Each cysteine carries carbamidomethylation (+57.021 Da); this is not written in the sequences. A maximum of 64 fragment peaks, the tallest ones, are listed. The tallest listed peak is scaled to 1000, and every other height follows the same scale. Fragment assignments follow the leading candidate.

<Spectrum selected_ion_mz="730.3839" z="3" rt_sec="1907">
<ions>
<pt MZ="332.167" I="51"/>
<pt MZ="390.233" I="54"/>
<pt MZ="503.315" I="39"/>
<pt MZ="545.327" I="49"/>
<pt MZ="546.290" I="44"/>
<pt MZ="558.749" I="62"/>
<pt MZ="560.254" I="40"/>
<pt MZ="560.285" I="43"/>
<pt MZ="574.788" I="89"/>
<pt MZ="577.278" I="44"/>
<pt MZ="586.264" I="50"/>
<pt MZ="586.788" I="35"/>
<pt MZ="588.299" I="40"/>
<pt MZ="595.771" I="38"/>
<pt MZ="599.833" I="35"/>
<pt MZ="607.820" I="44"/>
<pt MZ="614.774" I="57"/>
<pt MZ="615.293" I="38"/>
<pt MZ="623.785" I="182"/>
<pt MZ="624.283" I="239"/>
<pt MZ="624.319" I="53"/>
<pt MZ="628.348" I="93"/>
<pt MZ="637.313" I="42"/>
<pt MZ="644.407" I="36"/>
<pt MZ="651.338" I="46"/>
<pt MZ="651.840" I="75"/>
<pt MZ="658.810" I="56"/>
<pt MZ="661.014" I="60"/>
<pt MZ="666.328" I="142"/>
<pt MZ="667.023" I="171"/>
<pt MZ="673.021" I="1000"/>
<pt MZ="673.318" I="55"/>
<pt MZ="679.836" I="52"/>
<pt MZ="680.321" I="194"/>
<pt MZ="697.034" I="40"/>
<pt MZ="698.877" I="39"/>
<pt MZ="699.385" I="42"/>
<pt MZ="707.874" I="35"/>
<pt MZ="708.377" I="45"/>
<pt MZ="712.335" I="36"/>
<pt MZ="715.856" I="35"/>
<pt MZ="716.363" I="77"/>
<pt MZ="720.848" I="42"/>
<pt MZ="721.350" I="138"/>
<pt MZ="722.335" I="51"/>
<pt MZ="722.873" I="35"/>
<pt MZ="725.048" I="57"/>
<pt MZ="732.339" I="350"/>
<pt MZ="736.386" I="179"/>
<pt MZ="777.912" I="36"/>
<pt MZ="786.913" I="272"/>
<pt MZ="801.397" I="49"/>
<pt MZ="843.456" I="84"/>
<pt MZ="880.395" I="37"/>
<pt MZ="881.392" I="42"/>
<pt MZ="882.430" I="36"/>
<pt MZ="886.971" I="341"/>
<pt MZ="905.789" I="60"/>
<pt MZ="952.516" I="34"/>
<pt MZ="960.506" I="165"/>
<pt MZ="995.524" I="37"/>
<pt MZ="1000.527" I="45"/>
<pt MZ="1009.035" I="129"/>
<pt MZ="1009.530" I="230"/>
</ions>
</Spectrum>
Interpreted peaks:
* 390.233 = y3
* 503.315 = y4
* 607.820 = y11++
* 651.338 = y12++
* 707.874 = y13++
* 736.386 = y14++
* 786.913 = y15++
* 843.456 = y16++
* 886.971 = y17++
* 960.506 = y18++
* 1009.035 = y19++
* 673.021 = y19+++
* 698.877 = y13-H2O++
* 777.912 = y15-H2O++
* 1000.527 = y19-NH3++
* 546.290 = internal-PFSIT
* 699.385 = y13-H2O++ iso1
* 708.377 = y13++ iso1
* 1009.530 = y19++ iso1
Assignment: TAPFSITGLSSGSHTIEIKDK
ID confidence: 0.99
Modified residues: none
Elemental formula: C96H157N25O33
Calculated mass: 2188.1376 Da
Precursor error: -3.5 ppm
Intensity explained: 47%
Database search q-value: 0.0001
Residues whose order the peaks leave open: T1-A2, S11-E17, K19-K21

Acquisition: Sample from Flavobacterium sp. F52. Cultures harvested at mid-late growth, lysed by boiling in LDS buffer, single SDS-PAGE gel band excised, reduced/alkylated, trypsin digested; nanoLC-ESI-MS/MS on Orbitrap Fusion, 60 min gradient, 25 cm column; MaxQuant LFQ. Conditions of this sample: strain: DSM2064 (UW101); material: whole cells; medium: minimal A medium with xyloglucan. The sample was digested using trypsin. Data acquired on Orbitrap Fusion.